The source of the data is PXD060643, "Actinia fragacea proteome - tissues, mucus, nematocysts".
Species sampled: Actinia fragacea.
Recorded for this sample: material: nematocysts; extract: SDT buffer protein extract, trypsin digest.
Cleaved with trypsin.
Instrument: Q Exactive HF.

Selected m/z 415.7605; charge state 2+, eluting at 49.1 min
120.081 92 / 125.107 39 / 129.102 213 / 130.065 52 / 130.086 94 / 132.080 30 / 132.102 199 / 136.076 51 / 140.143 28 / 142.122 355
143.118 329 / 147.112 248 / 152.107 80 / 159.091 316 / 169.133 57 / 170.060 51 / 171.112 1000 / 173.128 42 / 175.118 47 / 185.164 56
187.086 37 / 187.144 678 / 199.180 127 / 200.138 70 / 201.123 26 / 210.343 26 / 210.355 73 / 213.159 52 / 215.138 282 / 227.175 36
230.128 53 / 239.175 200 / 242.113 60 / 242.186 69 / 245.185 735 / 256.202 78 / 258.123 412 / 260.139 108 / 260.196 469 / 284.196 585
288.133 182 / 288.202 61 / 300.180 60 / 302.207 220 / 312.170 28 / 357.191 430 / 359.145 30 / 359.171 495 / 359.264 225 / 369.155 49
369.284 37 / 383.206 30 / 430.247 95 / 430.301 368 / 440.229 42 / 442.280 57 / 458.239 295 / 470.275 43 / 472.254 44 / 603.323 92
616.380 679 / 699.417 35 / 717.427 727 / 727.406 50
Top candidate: ITWAVIK
Reliability: very high
PTMs: none | Molecular formula: C41H67N9O9 | Calculated monoisotopic mass: 829.5062 Da | Backbone bonds with an ion: 6 of 6 | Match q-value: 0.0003 | Source protein: H(+)-transporting two-sector ATPase (LOC116298244, A0A6P8IB06) | Location: 569-575 | Observed mass: 829.506 Da
Matched peaks:
- 129.102: y1-H2O
- 130.086: y1-NH3
- 147.112: y1
- 159.091: W immonium
- 187.144: a2
- 215.138: b2
- 242.186: y2-H2O
- 260.196: y2
- 284.196: internal AVI
- 300.180: y5-NH3++
- 357.191: internal WAV
- 359.171: internal TWA
- 359.264: y3
- 383.206: b3-H2O
- 430.301: y4
- 458.239: internal TWAV
- 470.275: internal WAVI
- 472.254: b4
- 616.380: y5
- 699.417: y6-H2O
- 717.427: y6